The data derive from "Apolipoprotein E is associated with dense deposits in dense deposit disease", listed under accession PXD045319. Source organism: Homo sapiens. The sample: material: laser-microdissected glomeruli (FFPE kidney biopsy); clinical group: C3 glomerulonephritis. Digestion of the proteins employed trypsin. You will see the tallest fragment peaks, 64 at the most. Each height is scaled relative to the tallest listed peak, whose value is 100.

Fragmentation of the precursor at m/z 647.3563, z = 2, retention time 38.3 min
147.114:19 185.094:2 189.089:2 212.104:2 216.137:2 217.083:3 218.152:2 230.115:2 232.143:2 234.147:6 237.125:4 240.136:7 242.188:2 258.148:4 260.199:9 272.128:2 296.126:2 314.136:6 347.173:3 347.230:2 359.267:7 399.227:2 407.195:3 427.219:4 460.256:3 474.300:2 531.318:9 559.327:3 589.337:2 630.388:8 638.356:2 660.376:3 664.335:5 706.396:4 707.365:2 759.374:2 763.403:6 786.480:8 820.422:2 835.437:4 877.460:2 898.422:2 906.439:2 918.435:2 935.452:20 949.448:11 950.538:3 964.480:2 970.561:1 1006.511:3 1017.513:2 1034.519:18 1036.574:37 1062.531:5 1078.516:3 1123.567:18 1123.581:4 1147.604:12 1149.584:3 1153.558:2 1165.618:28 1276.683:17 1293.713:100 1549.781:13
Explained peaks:
y1 +K	147.11
y2 +L	260.20
y3 +V	359.27
y4 +D	474.30
y5 +G	531.32
y6 +V	630.39
y7 +K(+27.99)	786.48
y9 +SY	1036.57
y10 +E	1165.62
b2 +KE	258.15
b5 +SYK(+27.99)	664.34
b6 +V	763.40
b7 +G	820.42
b8 +D	935.45
b9 +V	1034.52
b10 +L	1147.60
y2-H2O	242.19
b2-H2O	240.14
b8-NH3	918.44
precursor-H2O++	638.36
precursor	1293.71
int. ES-CO	189.09
int. ES	217.08
int. VGD	272.13
int. SYK(+27.99)	407.20
Peptide: KESYK(+27.99)VGDVLK
Probability: 90%
Modified residues: formylation on K5
Formula: C58H96N14O19
Error: +0.3 ppm
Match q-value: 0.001
Source protein: Complement factor H-related protein 5 (CFHR5, Q9BXR6)
Location: 162-172